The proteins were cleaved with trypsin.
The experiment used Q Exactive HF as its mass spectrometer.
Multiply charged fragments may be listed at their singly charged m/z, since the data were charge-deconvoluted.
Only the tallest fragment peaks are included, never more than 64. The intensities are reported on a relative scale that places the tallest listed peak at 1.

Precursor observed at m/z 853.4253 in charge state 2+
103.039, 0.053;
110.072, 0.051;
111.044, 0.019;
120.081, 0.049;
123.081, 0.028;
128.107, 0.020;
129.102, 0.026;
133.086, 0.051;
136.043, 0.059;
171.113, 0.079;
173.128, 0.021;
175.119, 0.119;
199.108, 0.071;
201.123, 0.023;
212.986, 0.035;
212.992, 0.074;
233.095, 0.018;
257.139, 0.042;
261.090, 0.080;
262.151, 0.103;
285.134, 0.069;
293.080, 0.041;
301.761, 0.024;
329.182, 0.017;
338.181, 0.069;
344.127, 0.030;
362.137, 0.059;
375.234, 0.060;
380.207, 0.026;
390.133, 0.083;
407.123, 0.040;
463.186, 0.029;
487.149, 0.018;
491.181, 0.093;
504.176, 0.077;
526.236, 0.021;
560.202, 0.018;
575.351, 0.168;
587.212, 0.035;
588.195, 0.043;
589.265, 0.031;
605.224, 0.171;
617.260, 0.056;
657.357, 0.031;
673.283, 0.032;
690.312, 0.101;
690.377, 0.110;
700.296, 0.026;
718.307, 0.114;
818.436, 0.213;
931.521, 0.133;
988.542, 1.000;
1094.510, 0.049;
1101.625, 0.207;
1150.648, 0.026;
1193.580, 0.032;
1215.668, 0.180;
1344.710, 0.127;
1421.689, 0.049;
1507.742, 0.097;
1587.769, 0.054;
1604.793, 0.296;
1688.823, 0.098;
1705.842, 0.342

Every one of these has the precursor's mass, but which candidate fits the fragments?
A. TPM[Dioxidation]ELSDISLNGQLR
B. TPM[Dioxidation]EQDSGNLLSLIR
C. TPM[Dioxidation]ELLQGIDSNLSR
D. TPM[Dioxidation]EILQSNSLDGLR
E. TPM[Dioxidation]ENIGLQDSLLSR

E
Matched b and y ions per candidate: 8 for A, 8 for B, 10 for C, 8 for D and 18 for E.

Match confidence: high
Labelled peaks:
mz,ion
175.119,y1
262.151,y2
375.234,y3
575.351,y5
690.377,y6
818.436,y7
931.521,y8
988.542,y9
1101.625,y10
1215.668,y11
1344.710,y12
1507.742,y13
1604.793,y14
199.108,b2
362.137,b3
491.181,b4
605.224,b5
718.307,b6
1587.769,y14-NH3
344.127,b3-H2O
587.212,b5-H2O
588.195,b5-NH3
700.296,b6-H2O
171.113,a2
463.186,a4
690.312,a6
1705.842,precursor
173.128,internal SL-CO
201.123,internal SL
233.095,internal PM[Dioxidation]-CO
261.090,internal PM[Dioxidation]
293.080,internal M[Dioxidation]E
390.133,internal PM[Dioxidation]E
407.123,internal M[Dioxidation]EN
504.176,internal PM[Dioxidation]EN
617.260,internal PM[Dioxidation]ENI